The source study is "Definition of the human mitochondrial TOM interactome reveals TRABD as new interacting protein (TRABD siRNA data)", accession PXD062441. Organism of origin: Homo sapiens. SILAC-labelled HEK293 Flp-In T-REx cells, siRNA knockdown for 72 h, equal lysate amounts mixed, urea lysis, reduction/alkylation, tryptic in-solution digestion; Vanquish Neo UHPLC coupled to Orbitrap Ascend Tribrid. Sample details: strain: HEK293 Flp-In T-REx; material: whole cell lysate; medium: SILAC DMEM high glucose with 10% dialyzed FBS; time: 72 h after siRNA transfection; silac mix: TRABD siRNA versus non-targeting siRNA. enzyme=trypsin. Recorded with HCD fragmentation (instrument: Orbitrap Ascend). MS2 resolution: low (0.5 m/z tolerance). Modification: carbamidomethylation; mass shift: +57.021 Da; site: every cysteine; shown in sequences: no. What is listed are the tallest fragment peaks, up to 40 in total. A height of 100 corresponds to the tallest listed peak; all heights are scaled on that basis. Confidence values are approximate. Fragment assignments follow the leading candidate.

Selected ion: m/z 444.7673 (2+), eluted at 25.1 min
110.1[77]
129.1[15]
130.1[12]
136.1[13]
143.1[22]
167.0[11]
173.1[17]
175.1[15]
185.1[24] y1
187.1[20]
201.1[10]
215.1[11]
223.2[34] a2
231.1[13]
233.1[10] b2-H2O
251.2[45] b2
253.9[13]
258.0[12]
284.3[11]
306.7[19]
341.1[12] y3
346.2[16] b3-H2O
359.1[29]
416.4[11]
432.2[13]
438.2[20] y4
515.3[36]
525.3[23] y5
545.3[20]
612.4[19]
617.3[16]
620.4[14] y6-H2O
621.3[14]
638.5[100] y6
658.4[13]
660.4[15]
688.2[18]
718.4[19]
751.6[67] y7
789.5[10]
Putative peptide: HLLSPVGR(+10.01)
Assignment confidence: almost certain, 99%
Modifications: a heavy SILAC label on R8
Chemical formula: C33[13C]6H67N9[15N]4O10
Theoretical neutral mass: 887.5217 Da
Precursor mass error: -1.8 ppm
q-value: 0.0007
From protein: Sphingomyelin phosphodiesterase 4 (SMPD4, Q9NXE4)
Position in protein: 789-796